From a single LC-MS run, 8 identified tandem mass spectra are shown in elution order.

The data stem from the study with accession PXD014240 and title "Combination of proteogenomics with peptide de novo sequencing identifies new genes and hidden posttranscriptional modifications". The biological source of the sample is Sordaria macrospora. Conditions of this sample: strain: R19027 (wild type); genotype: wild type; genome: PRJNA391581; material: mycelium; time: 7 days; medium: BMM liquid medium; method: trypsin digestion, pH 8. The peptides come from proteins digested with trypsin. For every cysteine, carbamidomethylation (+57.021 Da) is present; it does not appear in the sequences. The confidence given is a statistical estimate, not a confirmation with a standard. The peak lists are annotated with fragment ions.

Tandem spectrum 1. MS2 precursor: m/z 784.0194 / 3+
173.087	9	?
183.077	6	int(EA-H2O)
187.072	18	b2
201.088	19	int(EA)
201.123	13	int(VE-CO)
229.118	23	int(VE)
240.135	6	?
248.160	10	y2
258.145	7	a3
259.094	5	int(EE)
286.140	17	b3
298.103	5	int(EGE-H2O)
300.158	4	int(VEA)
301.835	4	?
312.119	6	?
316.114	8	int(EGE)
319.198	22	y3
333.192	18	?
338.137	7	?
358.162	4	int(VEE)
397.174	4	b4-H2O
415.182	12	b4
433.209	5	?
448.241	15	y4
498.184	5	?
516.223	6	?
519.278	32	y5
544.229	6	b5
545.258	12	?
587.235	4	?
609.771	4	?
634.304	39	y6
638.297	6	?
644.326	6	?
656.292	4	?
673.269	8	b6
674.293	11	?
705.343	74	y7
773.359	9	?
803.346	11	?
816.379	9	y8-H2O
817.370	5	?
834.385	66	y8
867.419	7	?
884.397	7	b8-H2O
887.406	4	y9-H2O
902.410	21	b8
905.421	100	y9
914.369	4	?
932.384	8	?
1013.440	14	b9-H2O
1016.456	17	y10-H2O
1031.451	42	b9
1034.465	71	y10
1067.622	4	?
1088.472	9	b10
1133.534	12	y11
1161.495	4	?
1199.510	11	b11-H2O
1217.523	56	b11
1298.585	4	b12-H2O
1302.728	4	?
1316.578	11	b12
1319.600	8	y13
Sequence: ADVEEEKTEGEVEAEADAEATK
Reliability: secure, 99%
Backbone bonds with an ion: 18 of 21

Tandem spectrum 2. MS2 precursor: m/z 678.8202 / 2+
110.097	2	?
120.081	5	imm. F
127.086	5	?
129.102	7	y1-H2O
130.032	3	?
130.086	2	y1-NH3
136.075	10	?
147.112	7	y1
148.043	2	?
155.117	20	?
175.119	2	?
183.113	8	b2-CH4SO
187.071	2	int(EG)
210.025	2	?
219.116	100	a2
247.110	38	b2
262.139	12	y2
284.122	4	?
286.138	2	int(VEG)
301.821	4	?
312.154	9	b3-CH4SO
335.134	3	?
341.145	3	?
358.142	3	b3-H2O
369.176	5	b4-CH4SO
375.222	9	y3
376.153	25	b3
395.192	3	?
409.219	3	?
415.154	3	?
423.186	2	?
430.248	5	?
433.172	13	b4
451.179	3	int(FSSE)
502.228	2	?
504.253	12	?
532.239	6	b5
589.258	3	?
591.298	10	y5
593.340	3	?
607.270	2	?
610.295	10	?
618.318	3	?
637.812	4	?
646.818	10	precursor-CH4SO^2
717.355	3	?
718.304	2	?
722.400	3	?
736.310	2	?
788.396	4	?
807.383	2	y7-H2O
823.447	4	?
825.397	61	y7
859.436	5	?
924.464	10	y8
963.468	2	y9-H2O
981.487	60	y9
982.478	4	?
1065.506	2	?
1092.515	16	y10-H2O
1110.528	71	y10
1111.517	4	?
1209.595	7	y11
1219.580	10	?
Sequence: M(ox)VEGVFSSEIDK
Reliability: secure, 99%
Backbone bonds with an ion: 9 of 11

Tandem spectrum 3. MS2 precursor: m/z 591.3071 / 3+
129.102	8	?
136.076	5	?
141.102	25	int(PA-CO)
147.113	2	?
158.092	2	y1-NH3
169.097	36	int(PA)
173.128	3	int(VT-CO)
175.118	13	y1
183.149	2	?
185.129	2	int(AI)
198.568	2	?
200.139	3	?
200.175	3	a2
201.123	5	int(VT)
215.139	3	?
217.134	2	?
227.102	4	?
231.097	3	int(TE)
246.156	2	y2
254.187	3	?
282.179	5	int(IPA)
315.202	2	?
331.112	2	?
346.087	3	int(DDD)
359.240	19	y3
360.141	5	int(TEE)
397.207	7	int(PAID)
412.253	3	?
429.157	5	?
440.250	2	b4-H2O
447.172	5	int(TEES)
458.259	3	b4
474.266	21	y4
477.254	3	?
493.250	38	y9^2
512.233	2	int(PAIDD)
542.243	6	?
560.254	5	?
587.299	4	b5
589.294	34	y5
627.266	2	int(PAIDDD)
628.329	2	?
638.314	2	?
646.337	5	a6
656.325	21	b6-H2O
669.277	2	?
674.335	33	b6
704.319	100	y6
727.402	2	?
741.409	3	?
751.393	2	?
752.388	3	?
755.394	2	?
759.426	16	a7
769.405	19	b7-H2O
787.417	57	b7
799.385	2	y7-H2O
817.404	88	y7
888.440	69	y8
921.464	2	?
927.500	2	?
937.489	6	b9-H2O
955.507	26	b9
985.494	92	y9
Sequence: KVTEESIPAIDDDLAR
Reliability: secure, 99%
Backbone bonds with an ion: 12 of 15

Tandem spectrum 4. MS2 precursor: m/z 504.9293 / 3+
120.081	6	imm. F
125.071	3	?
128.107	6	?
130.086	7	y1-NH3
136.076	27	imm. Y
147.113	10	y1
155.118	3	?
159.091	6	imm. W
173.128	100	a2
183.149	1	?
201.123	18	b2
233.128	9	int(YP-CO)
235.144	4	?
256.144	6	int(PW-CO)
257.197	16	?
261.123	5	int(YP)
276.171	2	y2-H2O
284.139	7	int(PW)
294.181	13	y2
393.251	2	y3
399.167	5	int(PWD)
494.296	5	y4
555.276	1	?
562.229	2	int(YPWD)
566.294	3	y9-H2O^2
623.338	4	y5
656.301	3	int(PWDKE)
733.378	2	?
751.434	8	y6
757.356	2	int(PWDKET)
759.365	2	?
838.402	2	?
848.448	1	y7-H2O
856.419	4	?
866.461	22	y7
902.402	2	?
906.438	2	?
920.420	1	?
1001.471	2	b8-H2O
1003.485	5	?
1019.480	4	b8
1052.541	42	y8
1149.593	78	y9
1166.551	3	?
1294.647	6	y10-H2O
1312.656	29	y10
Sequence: TVYPWDKETVFK
Reliability: secure, 99%
Backbone bonds with an ion: 10 of 11

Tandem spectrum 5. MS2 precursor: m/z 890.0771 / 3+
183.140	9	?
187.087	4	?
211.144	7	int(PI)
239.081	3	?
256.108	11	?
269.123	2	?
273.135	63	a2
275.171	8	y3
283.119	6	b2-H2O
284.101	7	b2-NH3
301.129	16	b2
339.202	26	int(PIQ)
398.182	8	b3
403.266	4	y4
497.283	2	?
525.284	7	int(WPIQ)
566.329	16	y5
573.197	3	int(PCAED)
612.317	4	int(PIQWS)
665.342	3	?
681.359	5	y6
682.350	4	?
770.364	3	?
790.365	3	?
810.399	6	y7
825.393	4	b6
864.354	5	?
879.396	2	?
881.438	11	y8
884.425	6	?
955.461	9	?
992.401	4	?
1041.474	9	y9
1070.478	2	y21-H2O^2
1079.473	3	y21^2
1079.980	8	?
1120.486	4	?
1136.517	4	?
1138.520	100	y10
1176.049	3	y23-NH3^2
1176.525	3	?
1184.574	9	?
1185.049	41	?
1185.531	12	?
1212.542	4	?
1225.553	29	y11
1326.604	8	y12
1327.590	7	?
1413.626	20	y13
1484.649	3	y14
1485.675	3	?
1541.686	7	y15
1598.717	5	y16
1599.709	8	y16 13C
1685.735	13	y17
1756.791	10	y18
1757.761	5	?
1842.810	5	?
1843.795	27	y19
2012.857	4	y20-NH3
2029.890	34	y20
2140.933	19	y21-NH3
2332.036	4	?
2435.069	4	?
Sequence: NWPIQWSASGGASTSPCAEDYKGAK
Reliability: secure, 99%
Backbone bonds with an ion: 21 of 24

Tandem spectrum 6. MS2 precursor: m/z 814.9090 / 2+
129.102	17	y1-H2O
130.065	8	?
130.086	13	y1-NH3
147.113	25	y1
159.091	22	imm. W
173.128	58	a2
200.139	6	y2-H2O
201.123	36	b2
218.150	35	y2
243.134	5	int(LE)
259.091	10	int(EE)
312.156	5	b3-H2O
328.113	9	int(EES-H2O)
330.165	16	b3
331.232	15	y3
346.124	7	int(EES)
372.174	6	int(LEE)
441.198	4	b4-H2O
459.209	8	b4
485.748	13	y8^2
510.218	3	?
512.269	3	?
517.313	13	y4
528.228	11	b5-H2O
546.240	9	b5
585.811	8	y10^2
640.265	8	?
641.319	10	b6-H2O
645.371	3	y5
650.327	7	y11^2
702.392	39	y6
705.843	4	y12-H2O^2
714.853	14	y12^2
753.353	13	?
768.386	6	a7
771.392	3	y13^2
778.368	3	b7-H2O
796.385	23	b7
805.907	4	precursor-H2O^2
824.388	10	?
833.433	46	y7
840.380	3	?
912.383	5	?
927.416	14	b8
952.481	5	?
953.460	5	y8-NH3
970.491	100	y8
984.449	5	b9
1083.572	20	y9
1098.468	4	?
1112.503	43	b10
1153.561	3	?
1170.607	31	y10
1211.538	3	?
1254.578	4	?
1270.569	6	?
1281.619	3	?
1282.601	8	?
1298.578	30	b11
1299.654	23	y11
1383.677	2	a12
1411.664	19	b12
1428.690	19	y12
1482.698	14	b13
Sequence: SLEESIHMGQWLAK
Reliability: secure, 99%
Backbone bonds with an ion: 13 of 13

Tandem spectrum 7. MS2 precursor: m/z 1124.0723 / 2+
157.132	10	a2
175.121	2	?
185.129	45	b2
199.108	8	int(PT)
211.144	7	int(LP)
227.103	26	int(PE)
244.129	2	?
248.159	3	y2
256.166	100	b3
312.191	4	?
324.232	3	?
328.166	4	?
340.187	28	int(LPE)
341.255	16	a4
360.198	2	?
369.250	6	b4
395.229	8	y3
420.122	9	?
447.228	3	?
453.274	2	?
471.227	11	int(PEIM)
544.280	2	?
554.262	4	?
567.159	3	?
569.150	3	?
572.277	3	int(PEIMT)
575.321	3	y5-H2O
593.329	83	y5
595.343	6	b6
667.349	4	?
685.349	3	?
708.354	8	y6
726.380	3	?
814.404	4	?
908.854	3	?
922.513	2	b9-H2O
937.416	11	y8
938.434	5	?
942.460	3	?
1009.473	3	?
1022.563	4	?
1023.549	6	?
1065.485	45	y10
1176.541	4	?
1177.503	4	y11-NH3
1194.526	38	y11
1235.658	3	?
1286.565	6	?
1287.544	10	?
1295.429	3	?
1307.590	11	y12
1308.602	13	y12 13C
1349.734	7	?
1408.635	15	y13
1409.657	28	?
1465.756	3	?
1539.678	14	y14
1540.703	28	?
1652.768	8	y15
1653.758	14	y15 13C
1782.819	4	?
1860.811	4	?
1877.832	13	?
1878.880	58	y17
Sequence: LAALPEIMTLEGANDDPTFTK
Reliability: probable, 90%
Backbone bonds with an ion: 14 of 20

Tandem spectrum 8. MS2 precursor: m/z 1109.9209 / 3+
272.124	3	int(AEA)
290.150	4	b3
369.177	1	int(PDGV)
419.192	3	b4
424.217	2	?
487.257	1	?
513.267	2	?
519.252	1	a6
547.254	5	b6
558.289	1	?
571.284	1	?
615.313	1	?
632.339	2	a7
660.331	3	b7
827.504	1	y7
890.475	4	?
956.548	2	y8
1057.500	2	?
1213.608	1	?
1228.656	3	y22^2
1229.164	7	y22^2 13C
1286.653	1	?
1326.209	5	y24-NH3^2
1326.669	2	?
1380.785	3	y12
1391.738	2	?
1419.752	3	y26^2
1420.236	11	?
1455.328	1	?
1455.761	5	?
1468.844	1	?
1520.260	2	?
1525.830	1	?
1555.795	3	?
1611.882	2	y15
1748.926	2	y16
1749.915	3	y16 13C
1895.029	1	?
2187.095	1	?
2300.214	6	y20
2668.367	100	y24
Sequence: AFAEAGLPDGVIQYFHSGSPTIIETIVRNPK
Reliability: probable, 90%
Backbone bonds with an ion: 12 of 30